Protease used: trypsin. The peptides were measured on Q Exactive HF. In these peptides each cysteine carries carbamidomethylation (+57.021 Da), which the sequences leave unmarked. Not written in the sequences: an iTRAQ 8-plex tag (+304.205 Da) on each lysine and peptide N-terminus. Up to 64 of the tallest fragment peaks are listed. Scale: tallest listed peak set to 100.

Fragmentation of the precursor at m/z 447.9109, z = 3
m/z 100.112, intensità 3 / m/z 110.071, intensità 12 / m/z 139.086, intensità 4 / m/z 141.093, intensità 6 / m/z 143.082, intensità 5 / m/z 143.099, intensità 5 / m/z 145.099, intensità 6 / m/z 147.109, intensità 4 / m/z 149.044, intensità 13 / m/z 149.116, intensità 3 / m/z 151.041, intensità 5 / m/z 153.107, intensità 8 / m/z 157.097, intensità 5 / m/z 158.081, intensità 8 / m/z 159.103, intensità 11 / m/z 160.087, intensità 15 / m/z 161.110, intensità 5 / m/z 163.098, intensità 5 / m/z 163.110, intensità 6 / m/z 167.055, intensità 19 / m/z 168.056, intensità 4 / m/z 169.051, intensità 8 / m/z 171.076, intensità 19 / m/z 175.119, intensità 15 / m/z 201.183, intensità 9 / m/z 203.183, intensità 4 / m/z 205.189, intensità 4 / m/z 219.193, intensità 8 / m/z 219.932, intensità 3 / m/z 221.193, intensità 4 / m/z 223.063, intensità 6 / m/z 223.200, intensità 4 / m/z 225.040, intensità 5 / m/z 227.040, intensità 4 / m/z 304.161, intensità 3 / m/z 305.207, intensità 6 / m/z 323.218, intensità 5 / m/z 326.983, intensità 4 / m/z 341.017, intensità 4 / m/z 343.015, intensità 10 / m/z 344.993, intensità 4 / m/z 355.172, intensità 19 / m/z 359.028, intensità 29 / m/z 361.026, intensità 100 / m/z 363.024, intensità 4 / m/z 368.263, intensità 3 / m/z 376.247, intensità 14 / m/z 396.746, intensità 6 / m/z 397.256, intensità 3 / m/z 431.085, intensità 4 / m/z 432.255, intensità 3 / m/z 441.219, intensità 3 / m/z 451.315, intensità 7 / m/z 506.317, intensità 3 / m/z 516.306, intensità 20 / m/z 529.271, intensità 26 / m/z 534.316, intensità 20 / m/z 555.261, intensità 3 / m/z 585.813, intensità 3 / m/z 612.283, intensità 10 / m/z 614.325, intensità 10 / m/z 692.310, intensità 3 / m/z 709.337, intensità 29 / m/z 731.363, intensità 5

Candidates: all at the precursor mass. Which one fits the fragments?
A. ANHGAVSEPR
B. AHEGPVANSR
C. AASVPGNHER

Select C (AASVPGNHER). Count of matched b and y ions: 2 for A, 2 for B and 9 for C.

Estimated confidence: near certain, 99%
Annotated peaks:
y6 709.337
b3 534.316
b3-H2O 516.306
y6²⁺ 355.172
y1 175.119
b1 376.247
imm. H 110.071
y5 612.283
a3 506.317
y6-NH3 692.310
y3 441.219
y4 555.261
y2 304.161